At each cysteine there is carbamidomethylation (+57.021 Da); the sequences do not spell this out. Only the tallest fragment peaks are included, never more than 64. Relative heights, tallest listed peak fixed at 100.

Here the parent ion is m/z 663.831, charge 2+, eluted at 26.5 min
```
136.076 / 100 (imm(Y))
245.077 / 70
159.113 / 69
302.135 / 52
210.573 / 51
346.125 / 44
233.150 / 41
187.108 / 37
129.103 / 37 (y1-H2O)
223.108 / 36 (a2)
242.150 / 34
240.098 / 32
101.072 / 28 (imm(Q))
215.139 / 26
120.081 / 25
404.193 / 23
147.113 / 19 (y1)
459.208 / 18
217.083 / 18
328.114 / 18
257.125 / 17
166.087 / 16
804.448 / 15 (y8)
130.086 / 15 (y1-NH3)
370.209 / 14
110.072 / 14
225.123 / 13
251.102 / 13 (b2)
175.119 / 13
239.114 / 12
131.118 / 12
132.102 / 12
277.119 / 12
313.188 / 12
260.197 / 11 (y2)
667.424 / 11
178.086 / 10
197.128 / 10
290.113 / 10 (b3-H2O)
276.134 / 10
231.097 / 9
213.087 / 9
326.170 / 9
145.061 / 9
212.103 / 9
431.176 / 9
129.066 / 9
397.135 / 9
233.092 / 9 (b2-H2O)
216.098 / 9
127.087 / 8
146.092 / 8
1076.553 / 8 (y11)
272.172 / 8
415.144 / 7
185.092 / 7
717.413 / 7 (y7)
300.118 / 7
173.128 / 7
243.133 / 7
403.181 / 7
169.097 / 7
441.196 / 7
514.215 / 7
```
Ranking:
  YSGSQSSGAELLK [highly likely]
Mods: none
Theoretical neutral mass: 1325.6463 Da
Observed mass: 1325.647 Da
Residues whose order the peaks leave open: Y1-S2, G3-Q5, S7-L11

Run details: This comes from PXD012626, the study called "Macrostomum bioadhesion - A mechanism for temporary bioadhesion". The sample originates from Macrostomum lignano. Conditions of this sample: strain: DV1. Protein digestion was performed with trypsin. The instrument in this experiment was Q Exactive; ions were fragmented by HCD.